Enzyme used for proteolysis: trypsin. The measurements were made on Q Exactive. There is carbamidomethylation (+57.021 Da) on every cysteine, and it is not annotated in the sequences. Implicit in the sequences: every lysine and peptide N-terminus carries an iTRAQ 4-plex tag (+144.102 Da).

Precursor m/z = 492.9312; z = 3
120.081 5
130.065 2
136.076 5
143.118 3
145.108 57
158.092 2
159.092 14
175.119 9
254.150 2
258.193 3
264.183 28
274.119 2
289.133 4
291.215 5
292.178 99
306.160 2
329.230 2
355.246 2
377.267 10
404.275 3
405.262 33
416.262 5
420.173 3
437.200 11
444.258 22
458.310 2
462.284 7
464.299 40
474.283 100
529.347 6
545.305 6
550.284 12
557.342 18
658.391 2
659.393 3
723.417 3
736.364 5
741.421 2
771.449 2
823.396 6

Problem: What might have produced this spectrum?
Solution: LGELPSWIMMR
Probability correct: 0.99
Also possible: -

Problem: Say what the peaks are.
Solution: 145.108 whole tag, 158.092 y1-NH3, 159.092 imm(W), 175.119 y1, 258.193 b1, 289.133 y2-NH3, 306.160 y2, 416.262 a3, 420.173 y3-NH3, 437.200 y3, 444.258 b3, 529.347 a4, 550.284 y4, 557.342 b4, 723.417 b6-H2O, 736.364 y5, 741.421 b6, 823.396 y6

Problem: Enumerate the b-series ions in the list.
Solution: b1, b3, b4 and b6.

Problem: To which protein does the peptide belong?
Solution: ATP synthase F(0) complex subunit f, mitochondrial (Atp5mf, P56135), residues 17 to 27.

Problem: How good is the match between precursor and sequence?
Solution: The theoretical value, m/z 492.9323, yields a relative error of -2.2 ppm.

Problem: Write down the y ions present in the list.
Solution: y1, y2, y3, y4, y5 and y6.